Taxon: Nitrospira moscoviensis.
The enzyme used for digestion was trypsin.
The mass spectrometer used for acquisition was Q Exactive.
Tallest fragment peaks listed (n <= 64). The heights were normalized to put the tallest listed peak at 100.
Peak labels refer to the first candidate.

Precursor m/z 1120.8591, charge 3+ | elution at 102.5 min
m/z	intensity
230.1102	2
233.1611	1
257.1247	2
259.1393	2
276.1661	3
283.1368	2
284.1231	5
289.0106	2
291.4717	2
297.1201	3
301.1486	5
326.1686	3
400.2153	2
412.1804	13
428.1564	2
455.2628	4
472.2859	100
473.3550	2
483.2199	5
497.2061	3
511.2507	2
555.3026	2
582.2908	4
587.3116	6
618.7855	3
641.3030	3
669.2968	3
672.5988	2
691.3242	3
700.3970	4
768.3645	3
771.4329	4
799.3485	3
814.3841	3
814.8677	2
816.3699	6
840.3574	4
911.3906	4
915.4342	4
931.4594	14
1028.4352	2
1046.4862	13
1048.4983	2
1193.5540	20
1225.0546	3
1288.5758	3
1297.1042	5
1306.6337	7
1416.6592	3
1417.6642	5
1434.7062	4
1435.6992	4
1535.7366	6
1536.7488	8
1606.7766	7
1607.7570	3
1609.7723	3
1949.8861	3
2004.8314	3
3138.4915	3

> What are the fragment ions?
- 230.1102: int TQ
- 257.1247: int QQ
- 259.1393: y2-17
- 276.1661: y2
- 283.1368: int QAT-18
- 284.1231: int PEG
- 301.1486: int QAT
- 326.1686: b3
- 412.1804: int PEGQ
- 455.2628: y4-17
- 472.2859: y4
- 483.2199: int PEGQA
- 511.2507: b5
- 582.2908: b6
- 587.3116: y5
- 669.2968: int PEGQAW
- 700.3970: y6
- 768.3645: b7
- 771.4329: y7
- 915.4342: b8
- 931.4594: y8
- 1046.4862: y9
- 1193.5540: y10
- 1288.5758: y22-17^2
- 1297.1042: y22^2
- 1306.6337: y11
- 1416.6592: y24-18^2
- 1417.6642: y12-17
- 1434.7062: y12
- 1435.6992: y12 13C
- 1535.7366: y13
- 1536.7488: y13 13C
- 1606.7766: y14

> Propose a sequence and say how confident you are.
VPEGQAWFPDHFSQQATQLFDC[+57.0215]AIDPVTR, 99%